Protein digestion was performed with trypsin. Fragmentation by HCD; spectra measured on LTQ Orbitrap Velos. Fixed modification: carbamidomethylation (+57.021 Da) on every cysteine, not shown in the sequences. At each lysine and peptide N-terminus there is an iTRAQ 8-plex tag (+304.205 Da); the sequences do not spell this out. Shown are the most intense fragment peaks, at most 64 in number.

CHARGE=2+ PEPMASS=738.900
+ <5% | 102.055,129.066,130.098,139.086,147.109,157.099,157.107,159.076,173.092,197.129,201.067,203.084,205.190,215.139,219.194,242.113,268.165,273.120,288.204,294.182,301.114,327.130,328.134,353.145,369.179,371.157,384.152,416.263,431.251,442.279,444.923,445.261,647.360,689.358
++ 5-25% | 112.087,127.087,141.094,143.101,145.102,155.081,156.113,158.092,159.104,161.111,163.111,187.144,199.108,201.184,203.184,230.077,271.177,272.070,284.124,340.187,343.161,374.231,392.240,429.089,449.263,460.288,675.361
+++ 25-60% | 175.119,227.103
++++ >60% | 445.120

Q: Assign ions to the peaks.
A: 175.12 = y1 | 460.29 = y4 | 158.09 = y1-NH3 | 271.18 = y2-NH3 | 284.12 = internal GPE | 230.08 = internal GGD | 343.16 = internal LGGD | 340.19 = internal PEL | 449.26 = b2 | 675.36 = b4 | 392.24 = b1 | 112.09 = R-NH3 immonium | 288.20 = y2 | 301.11 = internal GGDA | 102.06 = E immonium | 689.36 = y7 | 157.11 = y1-H2O | 442.28 = y4-H2O | 647.36 = a4 | 431.25 = b2-H2O

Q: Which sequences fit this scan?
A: SGPELGGDATIR (prob. 99%)

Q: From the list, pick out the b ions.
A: b1, b2 and b4.

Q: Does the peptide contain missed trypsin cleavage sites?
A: There are none.

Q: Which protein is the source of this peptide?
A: Mineralization regulator ANKH (Ankh, P58366, Rattus norvegicus), residues 224 to 235 (other genes whose proteins hold it: 1).

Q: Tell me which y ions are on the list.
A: y1, y2, y4 and y7.